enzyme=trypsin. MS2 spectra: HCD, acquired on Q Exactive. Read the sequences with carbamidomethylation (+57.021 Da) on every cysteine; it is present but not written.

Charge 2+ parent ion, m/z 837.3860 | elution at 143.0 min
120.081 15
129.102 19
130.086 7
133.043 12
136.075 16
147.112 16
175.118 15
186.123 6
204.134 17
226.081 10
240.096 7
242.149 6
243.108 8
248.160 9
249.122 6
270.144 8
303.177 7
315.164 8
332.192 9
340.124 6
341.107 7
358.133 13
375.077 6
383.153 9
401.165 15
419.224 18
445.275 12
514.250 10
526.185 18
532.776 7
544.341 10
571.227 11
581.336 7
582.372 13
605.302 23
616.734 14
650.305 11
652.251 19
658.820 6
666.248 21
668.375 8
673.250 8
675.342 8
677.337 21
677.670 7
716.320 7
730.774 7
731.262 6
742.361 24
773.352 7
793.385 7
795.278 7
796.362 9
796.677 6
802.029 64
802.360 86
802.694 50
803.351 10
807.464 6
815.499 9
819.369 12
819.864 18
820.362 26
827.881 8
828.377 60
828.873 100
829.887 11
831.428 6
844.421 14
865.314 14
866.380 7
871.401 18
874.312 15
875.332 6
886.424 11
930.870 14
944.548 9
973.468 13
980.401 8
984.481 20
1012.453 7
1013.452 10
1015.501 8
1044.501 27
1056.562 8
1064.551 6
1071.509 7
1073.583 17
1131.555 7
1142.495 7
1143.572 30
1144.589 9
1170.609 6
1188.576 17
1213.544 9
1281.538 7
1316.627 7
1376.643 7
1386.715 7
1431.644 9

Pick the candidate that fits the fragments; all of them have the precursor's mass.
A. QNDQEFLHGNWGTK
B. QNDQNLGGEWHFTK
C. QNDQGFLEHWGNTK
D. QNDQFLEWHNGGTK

Option C. Matched b and y ions per candidate: 11 for A, 10 for B, 15 for C and 9 for D.

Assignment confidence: near certain
Peaks accounted for:
- 120.081: imm F
- 129.102: y1-H2O
- 130.086: y1-NH3
- 147.112: y1
- 226.081: b2-NH3
- 243.108: b2
- 248.160: y2
- 340.124: b3-H2O
- 341.107: b3-NH3
- 358.133: b3
- 419.224: y4
- 526.185: b5-NH3
- 605.302: y5
- 650.305: y11-NH3^2
- 658.820: y11^2
- 673.250: b6-NH3
- 742.361: y6
- 773.352: y13^2
- 828.377: prec-H2O^2
- 828.873: prec-NH3^2
- 871.401: y7
- 984.481: y8
- 1131.555: y9
- 1188.576: y10
- 1316.627: y11
- 1431.644: y12